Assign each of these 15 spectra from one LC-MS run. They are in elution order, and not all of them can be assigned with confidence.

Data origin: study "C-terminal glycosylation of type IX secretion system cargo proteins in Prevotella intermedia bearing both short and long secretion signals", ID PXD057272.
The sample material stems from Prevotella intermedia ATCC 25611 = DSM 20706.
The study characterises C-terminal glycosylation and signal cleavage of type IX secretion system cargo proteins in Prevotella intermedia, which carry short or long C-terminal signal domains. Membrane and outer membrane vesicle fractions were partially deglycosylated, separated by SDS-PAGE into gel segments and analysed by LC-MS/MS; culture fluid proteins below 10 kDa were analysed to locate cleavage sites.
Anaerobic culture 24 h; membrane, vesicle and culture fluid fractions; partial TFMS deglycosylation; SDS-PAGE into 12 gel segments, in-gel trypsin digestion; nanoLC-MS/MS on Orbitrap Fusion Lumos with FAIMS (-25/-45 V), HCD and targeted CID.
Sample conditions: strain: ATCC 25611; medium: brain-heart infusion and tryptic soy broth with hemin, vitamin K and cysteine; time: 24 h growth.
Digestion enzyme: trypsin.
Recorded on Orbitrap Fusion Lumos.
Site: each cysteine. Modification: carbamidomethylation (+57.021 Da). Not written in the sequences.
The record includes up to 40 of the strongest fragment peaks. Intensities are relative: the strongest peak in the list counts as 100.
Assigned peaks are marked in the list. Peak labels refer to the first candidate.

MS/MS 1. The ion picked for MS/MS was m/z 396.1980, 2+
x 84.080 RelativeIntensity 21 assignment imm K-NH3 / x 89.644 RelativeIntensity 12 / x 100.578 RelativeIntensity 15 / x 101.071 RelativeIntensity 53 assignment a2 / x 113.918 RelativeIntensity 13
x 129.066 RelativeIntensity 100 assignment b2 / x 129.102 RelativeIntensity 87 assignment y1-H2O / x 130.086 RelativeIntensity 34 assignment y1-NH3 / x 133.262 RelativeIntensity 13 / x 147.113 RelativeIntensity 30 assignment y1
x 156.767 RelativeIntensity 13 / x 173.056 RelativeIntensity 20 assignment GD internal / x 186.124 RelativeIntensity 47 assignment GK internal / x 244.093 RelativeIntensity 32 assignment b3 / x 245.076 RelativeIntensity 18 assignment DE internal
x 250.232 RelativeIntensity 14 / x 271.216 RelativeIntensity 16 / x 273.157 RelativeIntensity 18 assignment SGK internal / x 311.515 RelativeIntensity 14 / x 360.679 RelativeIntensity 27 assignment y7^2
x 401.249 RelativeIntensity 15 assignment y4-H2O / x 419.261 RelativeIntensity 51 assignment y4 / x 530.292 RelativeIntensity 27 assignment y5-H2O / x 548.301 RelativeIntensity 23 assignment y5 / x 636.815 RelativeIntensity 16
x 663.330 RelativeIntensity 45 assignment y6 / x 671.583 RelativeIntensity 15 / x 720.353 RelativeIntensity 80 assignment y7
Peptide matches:
1) AGDESGKK, very strong, 99%
Modifications: none
Calculated monoisotopic mass: 790.3821 Da
Explained intensity: 84%
Bond coverage: 5 of 7
Measured neutral mass: 790.381 Da

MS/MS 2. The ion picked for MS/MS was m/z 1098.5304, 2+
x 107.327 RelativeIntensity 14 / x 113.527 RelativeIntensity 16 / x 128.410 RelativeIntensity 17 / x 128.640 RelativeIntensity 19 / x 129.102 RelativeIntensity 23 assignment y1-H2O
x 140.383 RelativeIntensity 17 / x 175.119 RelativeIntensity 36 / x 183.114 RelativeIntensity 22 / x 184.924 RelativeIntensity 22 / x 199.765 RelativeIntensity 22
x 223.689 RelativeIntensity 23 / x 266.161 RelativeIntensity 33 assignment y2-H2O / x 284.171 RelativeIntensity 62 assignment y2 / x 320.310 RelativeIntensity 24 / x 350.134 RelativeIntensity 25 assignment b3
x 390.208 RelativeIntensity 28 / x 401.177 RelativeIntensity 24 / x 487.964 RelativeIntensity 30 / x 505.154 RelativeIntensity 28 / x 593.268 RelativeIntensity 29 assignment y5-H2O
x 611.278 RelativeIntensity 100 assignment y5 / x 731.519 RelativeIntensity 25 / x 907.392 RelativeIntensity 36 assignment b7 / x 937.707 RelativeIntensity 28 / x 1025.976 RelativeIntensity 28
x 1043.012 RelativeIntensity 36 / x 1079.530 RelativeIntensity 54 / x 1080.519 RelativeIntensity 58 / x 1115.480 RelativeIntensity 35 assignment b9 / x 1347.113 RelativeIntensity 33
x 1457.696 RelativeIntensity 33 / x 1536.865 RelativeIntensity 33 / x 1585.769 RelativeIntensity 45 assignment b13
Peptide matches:
1) DSFEKYHHATQLKPDDHK, strong, 90%
Modifications: none
Calculated monoisotopic mass: 2195.0396 Da
Explained intensity: 37%
Bond coverage: 5 of 17
Species: Prevotella intermedia
Measured neutral mass: 2195.046 Da

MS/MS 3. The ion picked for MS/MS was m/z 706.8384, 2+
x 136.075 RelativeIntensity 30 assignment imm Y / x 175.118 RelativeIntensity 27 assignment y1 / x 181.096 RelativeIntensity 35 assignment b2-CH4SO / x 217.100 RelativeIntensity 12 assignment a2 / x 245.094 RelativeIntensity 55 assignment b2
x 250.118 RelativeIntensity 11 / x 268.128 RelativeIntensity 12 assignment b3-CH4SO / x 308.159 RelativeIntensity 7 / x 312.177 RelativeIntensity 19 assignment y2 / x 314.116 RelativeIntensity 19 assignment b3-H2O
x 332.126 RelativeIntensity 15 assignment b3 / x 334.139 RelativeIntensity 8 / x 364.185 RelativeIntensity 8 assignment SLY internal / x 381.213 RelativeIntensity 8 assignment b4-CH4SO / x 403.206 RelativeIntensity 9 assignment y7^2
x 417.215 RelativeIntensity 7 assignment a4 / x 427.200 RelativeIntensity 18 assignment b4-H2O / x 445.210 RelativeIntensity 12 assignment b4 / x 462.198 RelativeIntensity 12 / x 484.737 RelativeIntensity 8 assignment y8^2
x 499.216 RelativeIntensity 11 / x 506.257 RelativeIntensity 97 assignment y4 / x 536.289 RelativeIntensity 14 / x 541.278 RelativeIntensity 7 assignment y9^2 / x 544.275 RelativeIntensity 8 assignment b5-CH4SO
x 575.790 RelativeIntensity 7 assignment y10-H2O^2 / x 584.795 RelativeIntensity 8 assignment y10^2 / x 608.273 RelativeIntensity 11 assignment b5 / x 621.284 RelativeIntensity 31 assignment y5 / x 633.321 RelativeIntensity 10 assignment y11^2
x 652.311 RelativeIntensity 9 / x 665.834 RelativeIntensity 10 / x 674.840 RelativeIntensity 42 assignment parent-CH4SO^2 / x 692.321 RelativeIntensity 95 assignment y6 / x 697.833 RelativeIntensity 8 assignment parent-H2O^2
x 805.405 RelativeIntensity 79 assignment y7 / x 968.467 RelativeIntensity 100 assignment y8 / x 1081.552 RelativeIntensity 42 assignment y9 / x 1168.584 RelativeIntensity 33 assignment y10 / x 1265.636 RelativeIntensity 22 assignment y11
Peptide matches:
1) M[Oxidation]PSLYIADGHHR, very strong, 99%
Modifications: oxidation on M1
Calculated monoisotopic mass: 1411.6667 Da
Explained intensity: 92%
Bond coverage: 10 of 11
Measured neutral mass: 1411.662 Da

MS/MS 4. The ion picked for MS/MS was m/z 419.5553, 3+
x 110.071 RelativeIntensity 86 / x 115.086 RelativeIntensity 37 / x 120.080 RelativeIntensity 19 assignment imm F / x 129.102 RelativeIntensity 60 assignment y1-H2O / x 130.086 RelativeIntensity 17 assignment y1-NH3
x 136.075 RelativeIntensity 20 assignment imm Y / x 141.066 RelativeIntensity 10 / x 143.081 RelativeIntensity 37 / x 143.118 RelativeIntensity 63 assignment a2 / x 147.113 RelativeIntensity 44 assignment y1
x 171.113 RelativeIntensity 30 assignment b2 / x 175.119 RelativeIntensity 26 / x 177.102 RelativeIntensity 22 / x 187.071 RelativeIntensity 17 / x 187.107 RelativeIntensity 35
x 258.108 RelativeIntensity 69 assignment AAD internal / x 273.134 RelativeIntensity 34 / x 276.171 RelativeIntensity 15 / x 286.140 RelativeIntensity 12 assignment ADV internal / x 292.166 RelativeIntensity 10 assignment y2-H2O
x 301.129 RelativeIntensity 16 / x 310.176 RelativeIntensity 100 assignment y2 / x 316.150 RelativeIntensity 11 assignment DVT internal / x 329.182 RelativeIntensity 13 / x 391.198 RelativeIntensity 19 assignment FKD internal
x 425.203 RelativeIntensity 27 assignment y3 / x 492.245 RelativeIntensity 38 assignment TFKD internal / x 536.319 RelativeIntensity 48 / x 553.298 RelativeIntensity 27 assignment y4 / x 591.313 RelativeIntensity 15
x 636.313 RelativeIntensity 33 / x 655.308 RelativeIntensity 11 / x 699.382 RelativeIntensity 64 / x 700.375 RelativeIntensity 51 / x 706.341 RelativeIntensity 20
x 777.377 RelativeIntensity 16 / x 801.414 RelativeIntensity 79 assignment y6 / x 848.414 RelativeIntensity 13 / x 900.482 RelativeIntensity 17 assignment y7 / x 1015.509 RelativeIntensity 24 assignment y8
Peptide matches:
1) VAADVTFKDYK, very strong, 99%
Modifications: none
Calculated monoisotopic mass: 1255.6449 Da
Explained intensity: 53%
Bond coverage: 8 of 10
Measured neutral mass: 1255.644 Da

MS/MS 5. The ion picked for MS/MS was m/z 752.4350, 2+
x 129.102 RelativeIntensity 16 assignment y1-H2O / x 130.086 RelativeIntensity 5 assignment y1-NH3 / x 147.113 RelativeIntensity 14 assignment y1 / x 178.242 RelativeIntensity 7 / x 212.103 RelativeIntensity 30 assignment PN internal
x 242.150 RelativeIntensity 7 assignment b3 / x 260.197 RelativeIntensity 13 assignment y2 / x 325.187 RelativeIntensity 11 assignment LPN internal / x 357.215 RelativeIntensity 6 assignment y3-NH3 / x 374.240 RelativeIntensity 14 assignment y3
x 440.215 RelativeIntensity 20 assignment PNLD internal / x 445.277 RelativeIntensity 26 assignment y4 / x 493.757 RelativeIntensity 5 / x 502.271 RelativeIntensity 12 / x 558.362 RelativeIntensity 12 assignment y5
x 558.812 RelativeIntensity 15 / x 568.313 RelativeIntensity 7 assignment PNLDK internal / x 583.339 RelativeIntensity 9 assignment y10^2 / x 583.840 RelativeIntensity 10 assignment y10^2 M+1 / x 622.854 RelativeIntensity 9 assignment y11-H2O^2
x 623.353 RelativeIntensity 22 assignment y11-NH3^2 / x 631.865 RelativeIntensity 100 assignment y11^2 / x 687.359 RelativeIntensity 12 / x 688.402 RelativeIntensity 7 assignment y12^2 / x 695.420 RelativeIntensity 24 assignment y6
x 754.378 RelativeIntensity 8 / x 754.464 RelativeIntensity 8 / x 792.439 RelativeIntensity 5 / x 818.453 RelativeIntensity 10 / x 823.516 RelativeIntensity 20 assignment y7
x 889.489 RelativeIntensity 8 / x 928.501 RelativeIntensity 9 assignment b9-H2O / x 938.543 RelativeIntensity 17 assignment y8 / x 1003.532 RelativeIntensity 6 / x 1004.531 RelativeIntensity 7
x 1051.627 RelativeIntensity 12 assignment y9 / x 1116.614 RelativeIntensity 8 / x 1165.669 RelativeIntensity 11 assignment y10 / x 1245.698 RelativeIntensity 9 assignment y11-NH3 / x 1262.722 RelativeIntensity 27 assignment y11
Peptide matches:
1) AGLPNLDKHIANLK, very strong, 99%
Modifications: none
Calculated monoisotopic mass: 1502.8569 Da
Explained intensity: 81%
Bond coverage: 12 of 13
Species: Prevotella intermedia
Measured neutral mass: 1502.855 Da

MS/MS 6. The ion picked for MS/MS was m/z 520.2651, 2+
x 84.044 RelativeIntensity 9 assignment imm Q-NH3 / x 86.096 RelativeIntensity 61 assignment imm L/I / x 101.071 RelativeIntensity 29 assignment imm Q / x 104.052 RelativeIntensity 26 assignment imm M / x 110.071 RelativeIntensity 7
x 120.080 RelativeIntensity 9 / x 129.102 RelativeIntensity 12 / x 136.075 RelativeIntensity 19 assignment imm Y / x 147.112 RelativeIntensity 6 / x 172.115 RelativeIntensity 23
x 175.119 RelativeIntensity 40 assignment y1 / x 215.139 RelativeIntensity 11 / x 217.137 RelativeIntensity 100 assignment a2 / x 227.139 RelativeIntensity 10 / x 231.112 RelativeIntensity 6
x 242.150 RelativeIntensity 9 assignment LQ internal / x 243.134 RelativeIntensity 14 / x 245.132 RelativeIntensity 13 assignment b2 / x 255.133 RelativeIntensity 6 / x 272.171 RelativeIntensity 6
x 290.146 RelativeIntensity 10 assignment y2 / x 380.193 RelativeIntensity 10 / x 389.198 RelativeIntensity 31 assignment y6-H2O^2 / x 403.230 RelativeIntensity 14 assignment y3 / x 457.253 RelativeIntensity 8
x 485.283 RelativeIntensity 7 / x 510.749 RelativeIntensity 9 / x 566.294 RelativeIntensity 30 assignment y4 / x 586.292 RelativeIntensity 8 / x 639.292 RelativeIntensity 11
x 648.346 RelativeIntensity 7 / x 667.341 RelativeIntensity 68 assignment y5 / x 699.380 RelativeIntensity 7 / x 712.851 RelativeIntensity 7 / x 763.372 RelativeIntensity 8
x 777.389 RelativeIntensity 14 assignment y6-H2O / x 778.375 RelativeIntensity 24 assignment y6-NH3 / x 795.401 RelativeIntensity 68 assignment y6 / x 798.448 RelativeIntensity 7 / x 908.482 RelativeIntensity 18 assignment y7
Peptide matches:
1) MLQTYIDR, very strong, 99%
Modifications: none
Calculated monoisotopic mass: 1038.5168 Da
Explained intensity: 74%
Bond coverage: 7 of 7
Measured neutral mass: 1038.516 Da
Looks chimeric with: IEVLEGPAGR (2+), giving b2 243.13, y5 457.25, y6 586.29, y7 699.38, y8 798.45

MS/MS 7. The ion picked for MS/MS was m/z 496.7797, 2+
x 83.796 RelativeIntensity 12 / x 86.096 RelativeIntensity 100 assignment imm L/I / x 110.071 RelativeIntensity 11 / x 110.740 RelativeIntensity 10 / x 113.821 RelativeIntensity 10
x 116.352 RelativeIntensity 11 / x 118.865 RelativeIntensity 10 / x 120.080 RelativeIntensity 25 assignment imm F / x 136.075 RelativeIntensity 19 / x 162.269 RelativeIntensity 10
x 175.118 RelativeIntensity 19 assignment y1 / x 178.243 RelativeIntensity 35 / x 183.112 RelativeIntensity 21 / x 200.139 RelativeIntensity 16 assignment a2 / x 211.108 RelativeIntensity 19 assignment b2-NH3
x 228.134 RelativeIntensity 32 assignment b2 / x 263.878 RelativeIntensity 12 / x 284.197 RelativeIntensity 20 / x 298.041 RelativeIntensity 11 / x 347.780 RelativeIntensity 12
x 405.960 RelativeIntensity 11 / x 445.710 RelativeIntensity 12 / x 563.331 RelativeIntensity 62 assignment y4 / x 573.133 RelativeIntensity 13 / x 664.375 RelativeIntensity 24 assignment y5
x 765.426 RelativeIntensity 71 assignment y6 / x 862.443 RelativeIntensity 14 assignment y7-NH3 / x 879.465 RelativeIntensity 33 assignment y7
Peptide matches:
1) LNTTFQLR, very strong, 99%
Modifications: none
Calculated monoisotopic mass: 991.5451 Da
Explained intensity: 63%
Bond coverage: 5 of 7
Measured neutral mass: 991.545 Da

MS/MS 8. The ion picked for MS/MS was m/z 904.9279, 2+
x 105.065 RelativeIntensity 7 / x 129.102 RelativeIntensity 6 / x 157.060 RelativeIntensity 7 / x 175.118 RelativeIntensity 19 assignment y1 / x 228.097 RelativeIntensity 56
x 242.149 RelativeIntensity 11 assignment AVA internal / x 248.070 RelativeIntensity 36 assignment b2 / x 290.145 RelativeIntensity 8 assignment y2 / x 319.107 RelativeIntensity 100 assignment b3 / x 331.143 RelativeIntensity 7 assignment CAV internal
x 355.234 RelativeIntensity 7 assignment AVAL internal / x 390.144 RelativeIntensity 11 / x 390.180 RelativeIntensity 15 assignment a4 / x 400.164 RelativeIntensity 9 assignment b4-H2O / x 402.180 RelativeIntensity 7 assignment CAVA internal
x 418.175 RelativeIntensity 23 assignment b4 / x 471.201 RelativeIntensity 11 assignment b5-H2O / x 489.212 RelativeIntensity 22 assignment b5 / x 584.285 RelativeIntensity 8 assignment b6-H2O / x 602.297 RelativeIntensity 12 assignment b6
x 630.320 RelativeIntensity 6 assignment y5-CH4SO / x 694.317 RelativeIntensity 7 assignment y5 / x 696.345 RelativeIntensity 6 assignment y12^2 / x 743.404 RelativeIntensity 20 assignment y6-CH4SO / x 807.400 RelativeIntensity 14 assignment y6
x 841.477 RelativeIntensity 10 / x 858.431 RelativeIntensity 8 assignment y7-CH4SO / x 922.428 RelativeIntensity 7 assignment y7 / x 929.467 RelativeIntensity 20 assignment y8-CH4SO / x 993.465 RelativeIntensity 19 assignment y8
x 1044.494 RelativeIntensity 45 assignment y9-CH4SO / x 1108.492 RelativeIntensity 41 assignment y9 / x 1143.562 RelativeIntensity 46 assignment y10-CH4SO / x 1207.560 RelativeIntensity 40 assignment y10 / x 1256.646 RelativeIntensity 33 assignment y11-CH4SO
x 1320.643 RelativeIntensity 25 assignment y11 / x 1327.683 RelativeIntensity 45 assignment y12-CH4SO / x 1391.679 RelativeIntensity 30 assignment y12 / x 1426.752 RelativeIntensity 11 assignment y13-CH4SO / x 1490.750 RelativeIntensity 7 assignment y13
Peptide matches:
1) SCAVALVDADIKM[Oxidation]EDR, very strong, 99%
Modifications: oxidation on M13
Calculated monoisotopic mass: 1807.8444 Da
Explained intensity: 88%
Bond coverage: 12 of 15
Species: Prevotella intermedia
Measured neutral mass: 1807.841 Da

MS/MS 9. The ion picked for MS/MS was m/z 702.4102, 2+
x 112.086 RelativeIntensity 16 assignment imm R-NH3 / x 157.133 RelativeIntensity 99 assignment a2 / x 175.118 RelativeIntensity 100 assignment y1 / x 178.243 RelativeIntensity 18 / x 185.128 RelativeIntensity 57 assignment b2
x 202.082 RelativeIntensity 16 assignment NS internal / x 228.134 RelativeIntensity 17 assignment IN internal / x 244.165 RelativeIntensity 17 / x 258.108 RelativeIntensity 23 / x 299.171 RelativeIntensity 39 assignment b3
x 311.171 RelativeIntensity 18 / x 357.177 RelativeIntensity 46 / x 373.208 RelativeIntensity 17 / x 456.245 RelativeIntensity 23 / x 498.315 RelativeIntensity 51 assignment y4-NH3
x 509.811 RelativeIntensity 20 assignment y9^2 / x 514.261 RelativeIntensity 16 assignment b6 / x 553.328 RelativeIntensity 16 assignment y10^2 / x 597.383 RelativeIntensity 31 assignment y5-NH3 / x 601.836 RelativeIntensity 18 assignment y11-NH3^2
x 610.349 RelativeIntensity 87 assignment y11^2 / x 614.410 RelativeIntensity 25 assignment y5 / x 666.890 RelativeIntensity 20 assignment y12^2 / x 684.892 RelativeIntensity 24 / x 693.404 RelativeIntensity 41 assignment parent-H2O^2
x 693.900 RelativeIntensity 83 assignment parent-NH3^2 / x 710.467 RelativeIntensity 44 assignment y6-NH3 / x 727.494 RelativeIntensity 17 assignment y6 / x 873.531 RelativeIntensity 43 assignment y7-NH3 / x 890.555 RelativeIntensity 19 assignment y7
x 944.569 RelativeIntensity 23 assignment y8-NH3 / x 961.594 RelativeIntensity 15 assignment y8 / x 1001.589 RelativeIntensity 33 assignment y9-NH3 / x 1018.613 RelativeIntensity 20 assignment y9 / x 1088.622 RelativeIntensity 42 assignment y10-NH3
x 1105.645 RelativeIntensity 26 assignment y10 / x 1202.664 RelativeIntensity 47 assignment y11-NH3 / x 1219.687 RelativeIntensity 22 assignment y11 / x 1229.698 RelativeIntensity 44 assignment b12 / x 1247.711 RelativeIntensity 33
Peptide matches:
1) AINSGAYLVALRR, very strong, 99%
Modifications: none
Calculated monoisotopic mass: 1402.8045 Da
Explained intensity: 84%
Bond coverage: 9 of 12
Species: Prevotella intermedia
Measured neutral mass: 1402.806 Da

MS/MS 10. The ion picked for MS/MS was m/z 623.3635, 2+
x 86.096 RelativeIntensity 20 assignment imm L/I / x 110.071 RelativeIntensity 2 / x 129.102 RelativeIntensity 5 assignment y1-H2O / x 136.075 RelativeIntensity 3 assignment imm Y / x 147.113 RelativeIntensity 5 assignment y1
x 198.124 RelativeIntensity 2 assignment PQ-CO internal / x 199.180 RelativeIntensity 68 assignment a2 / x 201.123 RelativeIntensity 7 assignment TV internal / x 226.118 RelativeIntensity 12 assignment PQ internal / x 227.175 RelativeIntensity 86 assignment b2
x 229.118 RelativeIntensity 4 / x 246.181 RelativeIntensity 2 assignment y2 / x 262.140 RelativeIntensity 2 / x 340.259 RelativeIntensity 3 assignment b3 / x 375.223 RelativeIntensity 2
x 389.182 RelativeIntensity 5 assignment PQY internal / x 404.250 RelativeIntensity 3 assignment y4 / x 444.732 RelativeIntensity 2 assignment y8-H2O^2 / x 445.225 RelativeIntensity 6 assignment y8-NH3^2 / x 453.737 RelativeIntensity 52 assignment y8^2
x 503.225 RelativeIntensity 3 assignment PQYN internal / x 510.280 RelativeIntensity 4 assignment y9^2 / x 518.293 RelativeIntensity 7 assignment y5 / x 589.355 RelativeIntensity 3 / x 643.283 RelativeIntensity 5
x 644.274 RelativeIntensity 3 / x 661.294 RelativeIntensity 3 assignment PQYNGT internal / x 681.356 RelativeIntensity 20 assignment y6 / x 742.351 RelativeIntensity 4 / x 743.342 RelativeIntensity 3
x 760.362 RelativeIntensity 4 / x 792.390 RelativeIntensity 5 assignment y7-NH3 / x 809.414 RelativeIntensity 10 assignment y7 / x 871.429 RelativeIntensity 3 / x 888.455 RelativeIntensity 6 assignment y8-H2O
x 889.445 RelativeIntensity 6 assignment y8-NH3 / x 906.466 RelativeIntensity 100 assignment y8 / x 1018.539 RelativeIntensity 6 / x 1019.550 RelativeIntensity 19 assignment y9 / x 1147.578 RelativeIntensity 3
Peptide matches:
1) IIIPQYNGTVK, very strong, 99%
Modifications: none
Calculated monoisotopic mass: 1244.7129 Da
Explained intensity: 92%
Bond coverage: 8 of 10
Measured neutral mass: 1244.712 Da

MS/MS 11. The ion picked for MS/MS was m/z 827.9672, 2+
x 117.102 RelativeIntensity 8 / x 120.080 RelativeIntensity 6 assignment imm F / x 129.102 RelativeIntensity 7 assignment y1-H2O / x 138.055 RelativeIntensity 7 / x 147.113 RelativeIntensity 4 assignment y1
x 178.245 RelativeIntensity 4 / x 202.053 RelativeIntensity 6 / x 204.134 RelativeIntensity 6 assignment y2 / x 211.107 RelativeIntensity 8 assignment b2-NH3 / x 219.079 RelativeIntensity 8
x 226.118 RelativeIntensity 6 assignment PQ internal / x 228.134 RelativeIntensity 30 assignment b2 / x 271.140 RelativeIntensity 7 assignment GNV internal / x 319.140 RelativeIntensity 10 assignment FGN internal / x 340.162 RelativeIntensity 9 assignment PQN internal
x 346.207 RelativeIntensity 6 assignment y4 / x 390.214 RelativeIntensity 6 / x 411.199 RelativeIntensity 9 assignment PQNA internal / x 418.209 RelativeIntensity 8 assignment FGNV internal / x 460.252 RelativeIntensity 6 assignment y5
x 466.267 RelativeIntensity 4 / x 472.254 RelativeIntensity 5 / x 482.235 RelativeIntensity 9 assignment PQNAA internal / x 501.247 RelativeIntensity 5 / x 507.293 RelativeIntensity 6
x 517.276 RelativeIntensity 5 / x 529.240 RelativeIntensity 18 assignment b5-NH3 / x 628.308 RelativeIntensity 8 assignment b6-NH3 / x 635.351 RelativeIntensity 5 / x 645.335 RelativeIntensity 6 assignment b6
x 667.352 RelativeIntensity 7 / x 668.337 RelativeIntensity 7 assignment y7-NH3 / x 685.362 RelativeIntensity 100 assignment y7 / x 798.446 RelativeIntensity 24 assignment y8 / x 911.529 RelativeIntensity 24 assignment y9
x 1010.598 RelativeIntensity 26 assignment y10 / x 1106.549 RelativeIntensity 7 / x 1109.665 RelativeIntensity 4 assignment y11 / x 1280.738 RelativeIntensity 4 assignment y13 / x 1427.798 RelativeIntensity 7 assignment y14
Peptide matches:
1) VQFGNVVLLPQNAAGK, very strong, 99%
Modifications: none
Calculated monoisotopic mass: 1653.9202 Da
Explained intensity: 82%
Bond coverage: 11 of 15
Measured neutral mass: 1653.920 Da

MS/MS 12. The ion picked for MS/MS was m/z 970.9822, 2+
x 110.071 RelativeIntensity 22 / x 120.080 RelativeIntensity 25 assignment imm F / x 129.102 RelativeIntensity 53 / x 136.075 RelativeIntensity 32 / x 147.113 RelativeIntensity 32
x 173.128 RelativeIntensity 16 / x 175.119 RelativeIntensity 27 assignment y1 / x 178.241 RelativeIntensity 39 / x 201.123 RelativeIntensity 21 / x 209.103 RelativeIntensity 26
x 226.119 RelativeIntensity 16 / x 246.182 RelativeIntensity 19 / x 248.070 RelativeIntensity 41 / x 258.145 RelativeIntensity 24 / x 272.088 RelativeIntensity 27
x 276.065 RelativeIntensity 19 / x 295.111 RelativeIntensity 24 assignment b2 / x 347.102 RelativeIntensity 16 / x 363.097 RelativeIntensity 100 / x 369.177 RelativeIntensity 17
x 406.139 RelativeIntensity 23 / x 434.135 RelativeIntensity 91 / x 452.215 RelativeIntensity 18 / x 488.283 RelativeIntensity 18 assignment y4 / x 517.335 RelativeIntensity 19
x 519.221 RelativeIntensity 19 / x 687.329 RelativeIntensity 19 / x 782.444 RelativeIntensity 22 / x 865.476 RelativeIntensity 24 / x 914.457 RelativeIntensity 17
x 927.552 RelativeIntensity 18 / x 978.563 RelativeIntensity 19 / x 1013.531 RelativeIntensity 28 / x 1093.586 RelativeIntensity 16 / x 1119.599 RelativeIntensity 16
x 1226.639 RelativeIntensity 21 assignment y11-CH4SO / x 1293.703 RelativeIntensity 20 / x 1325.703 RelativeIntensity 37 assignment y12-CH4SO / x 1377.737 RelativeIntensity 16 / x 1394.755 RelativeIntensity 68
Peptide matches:
1) M[Oxidation]FSGIVEEM[Oxidation]AQVVAIER, weak, 45%
2) TPAYAMYRSPLREETR, very weak, 20%
3) something else, very weak, 35%
The fragments do not clearly separate these candidates.
Measured neutral mass: 1939.950 Da

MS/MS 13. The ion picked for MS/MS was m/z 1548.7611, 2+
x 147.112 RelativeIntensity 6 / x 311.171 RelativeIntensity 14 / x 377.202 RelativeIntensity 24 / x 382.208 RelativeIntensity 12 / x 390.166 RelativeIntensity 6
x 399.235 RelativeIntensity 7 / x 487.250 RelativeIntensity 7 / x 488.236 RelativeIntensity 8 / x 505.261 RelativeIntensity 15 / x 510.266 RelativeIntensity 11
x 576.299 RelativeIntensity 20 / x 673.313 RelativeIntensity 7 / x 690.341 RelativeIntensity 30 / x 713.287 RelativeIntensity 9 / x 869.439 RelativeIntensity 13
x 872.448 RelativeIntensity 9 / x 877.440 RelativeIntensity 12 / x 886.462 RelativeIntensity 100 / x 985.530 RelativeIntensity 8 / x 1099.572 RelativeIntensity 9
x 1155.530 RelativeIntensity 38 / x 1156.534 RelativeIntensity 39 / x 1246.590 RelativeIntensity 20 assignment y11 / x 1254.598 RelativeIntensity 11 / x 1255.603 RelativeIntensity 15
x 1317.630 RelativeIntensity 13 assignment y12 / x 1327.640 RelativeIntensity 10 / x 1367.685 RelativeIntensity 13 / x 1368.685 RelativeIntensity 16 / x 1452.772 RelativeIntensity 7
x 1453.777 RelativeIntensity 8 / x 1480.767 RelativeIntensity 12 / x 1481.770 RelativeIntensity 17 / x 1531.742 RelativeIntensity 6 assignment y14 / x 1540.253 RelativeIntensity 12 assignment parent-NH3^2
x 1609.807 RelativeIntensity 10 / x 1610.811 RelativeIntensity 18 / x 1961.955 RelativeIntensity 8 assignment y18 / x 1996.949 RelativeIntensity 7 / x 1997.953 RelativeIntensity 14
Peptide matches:
1) LPYEYALDGISNTQTIAPSTLGKDDEER, weak, 60%
2) something else, weak, 40%
Measured neutral mass: 3095.508 Da

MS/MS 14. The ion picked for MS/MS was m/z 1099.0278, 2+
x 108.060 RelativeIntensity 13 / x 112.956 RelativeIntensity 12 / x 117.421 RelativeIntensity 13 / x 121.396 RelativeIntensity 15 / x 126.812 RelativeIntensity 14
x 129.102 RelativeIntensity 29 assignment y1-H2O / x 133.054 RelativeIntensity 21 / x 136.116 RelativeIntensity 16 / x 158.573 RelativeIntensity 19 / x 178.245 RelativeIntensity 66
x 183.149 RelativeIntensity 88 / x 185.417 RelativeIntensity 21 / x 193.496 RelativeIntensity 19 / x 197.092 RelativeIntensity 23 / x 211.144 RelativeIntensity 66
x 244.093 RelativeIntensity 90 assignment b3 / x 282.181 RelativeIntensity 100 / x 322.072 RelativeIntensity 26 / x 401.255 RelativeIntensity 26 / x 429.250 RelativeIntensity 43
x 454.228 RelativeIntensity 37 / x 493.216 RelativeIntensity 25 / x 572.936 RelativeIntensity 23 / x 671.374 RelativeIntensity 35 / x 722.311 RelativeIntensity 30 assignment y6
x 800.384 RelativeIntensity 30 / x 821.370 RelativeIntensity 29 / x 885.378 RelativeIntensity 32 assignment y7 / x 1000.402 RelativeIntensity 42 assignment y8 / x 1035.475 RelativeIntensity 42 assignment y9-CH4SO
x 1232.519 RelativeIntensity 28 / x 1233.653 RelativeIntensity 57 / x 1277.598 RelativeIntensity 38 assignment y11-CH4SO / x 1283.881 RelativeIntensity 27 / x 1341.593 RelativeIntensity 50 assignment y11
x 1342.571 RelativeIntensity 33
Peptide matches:
1) GDAAPIAFIELVDYNENM[Oxidation]AK, strong, 90%
Modifications: oxidation on M18
Calculated monoisotopic mass: 2196.0409 Da
Explained intensity: 28%
Bond coverage: 5 of 19
Species: Prevotella intermedia
Measured neutral mass: 2196.041 Da

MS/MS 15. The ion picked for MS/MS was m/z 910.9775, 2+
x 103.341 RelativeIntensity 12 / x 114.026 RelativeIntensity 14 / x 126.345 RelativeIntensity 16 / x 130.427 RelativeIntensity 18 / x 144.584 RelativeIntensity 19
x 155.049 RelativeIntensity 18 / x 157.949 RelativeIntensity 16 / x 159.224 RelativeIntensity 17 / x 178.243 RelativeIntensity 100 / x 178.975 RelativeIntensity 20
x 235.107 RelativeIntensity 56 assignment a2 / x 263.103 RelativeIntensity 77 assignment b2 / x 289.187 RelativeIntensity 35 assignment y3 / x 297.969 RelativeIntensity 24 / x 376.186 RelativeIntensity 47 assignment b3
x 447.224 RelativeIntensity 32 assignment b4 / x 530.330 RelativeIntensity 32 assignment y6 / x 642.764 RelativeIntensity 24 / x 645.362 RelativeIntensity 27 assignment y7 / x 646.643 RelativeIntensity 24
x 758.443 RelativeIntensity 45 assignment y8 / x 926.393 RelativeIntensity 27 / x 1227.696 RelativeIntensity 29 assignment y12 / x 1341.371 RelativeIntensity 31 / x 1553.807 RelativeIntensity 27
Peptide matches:
1) DFIAM[Oxidation]VQEILDAAVAAK, very strong, 99%
Modifications: oxidation on M5
Calculated monoisotopic mass: 1819.9390 Da
Explained intensity: 48%
Bond coverage: 8 of 16
Species: Prevotella intermedia
Measured neutral mass: 1819.940 Da